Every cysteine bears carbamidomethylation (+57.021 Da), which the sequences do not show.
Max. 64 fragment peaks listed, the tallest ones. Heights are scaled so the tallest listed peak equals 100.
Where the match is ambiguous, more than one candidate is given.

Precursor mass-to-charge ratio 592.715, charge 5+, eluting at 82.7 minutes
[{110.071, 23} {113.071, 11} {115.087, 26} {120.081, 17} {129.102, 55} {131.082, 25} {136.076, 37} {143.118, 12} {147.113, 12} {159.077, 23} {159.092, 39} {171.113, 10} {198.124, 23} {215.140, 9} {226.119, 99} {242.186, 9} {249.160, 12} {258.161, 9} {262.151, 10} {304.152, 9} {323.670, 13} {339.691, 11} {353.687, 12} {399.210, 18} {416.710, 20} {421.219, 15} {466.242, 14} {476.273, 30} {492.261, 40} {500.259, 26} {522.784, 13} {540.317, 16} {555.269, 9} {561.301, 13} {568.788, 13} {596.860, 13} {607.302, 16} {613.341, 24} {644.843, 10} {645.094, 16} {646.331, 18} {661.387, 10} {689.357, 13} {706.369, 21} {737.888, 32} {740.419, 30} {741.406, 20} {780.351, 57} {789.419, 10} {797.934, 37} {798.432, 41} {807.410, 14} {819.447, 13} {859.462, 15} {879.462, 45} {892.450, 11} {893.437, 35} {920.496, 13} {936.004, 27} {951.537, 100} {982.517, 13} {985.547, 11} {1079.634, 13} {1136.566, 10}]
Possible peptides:
- GTPQPSVHWVLYDGTELKPLQLTHSR 99%
PTMs: none; Bonds covered: 16 of 25; Source protein: Immunoglobulin superfamily member 10 (Igsf10, Q3V1M1); Taxon: Mus musculus; Observed mass: 2958.539 Da; Residues whose order the peaks leave open: G1-T2, P3-Q4, P5-W9, G14-T15, P19-L20, S25-R26
Assignments: 262.151 [y2+ +SR] | 399.210 [y3+ +H] | 500.259 [y4+ +T] | 613.341 [y5+ +L] | 741.406 [y6+ +Q] | 951.537 [y8+ +PL] | 476.273 [y8++] | 1079.634 [y9+ +K] | 540.317 [y9++] | 596.860 [y10++ +L] | 661.387 [y11++ +E] | 740.419 [y13++ +GT] | 797.934 [y14++ +D] | 879.462 [y15++ +Y] | 936.004 [y16++ +L] | 985.547 [y17++ +V] | 859.462 [y22+++] | 159.077 [b2+ +GT] | 789.419 [y14-NH3++] | 131.082 [a2+] | 198.124 [internal PQ-CO] | 215.140 [internal LT] | 226.119 [internal PQ] | 242.186 [internal LK] | 421.219 [internal PSVH] | 607.302 [internal PSVHW] | 646.331 [internal PQPSVH] | 706.369 [internal PSVHWV] | 110.071 [immonium H] | 136.076 [immonium Y] | 159.092 [immonium W] | 798.432 [y14++ isotope]

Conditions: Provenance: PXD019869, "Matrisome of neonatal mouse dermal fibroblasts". Sample: Mus musculus. Sample conditions: material: extracellular matrix deposited by neonatal dermal fibroblasts; genotype: Spag17 heterozygous; extract: decellularized matrix, urea solubilized, deglycosylated, Lys-C/trypsin digest. Proteins were digested with trypsin. Acquisition instrument: LTQ Orbitrap Velos.